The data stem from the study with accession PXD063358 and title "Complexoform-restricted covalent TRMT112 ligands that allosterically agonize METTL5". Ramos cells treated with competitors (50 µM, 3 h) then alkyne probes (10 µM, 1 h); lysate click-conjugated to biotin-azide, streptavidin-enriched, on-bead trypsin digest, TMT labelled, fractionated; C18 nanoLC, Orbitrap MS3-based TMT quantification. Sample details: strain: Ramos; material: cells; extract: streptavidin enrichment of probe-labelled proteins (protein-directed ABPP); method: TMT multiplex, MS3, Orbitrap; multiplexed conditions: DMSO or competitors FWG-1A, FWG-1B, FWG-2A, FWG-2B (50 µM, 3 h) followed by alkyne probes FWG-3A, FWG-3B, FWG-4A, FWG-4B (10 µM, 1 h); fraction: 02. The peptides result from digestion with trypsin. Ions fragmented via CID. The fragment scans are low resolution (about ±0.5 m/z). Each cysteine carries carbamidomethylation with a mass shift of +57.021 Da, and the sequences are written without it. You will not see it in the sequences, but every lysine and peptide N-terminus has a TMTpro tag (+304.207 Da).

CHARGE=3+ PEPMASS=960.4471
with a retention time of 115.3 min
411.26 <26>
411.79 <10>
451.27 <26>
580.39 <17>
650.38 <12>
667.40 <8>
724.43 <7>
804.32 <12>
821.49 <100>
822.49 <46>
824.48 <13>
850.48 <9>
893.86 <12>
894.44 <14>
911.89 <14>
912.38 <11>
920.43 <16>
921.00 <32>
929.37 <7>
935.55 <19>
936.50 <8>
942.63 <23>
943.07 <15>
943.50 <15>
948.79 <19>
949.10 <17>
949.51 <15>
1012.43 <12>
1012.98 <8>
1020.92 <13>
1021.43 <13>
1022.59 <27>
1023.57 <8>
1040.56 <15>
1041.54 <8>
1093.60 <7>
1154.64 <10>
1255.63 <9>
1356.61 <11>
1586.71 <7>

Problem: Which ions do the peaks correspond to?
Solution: 451.27 is y1; 580.39 is y2; 667.40 is y3; 724.43 is y4; 821.49 is y5; 411.26 is y5^2; 935.55 is y6; 1022.59 is y7; 1093.60 is y8; 650.38 is b3; 824.48 is b5; 1040.56 is b7; 1154.64 is b8; 1255.63 is b9; 1356.61 is b10; 850.48 is b13^2; 893.86 is b14^2; 929.37 is b15^2; 1020.92 is b17-H2O^2; 920.43 is y15^2 or b15-H2O^2; 822.49 is y5 iso1; 936.50 is y6 iso1; 1023.57 is y7 iso1; 1041.54 is b7 iso1

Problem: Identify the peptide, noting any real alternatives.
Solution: DTESSSENTTDNNSASNPGSEK 0.99

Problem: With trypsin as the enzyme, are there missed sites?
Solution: No site was missed.

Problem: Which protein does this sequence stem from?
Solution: Trinucleotide repeat-containing gene 6B protein (TNRC6B, Q9UPQ9), residues 207 to 228.

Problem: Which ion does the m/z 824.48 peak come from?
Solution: m/z 824.48 represents b5, namely the first 5 residues (DTESS), charge 1+.

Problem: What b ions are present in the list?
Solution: b3, b5, b7, b8, b9, b10, b13, b14 and b15.